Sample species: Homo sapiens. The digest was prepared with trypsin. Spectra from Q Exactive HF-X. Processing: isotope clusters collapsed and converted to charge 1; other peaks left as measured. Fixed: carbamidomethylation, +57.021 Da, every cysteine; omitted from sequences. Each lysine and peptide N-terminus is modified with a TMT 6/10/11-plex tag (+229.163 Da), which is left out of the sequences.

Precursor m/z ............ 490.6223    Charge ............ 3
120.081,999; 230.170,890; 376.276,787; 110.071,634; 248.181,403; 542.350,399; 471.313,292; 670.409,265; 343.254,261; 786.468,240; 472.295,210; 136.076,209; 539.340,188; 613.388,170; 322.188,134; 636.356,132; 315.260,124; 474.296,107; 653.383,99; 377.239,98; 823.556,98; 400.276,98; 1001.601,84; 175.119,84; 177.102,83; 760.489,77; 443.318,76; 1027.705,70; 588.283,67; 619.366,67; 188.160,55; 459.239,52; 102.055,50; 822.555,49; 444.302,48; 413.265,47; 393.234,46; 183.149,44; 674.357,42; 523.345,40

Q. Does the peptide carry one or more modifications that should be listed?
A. No, nothing to report.

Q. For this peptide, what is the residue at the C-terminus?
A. K, lysine.

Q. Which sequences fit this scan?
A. LGAAAGFNYK, 99%

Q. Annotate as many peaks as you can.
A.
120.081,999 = immonium F; 230.170,890 = intact tag; 376.276,787 = y(1); 110.071,634 = unknown; 248.181,403 = unknown; 542.350,399 = b(4); 471.313,292 = b(3); 670.409,265 = b(6); 343.254,261 = b(1); 786.468,240 = unknown; 472.295,210 = unknown; 136.076,209 = immonium Y; 539.340,188 = y(2); 613.388,170 = b(5); 322.188,134 = unknown; 636.356,132 = y(3)-NH3; 315.260,124 = a(1); 474.296,107 = unknown; 653.383,99 = y(3); 377.239,98 = unknown; 823.556,98 = unknown; 400.276,98 = b(2); 1001.601,84 = unknown; 175.119,84 = unknown; 177.102,83 = unknown; 760.489,77 = unknown; 443.318,76 = a(3); 1027.705,70 = unknown; 588.283,67 = unknown; 619.366,67 = unknown; 188.160,55 = unknown; 459.239,52 = unknown; 102.055,50 = unknown; 822.555,49 = unknown; 444.302,48 = unknown; 413.265,47 = unknown; 393.234,46 = unknown; 183.149,44 = unknown; 674.357,42 = unknown; 523.345,40 = unknown

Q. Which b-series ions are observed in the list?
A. b1, b2, b3, b4, b5 and b6.

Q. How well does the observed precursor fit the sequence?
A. Theory gives m/z 490.6221; the error is then +0.5 ppm.

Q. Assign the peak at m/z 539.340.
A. m/z 539.340 is assigned as y(2), that is, the last 2 residues (YK), charge 1+.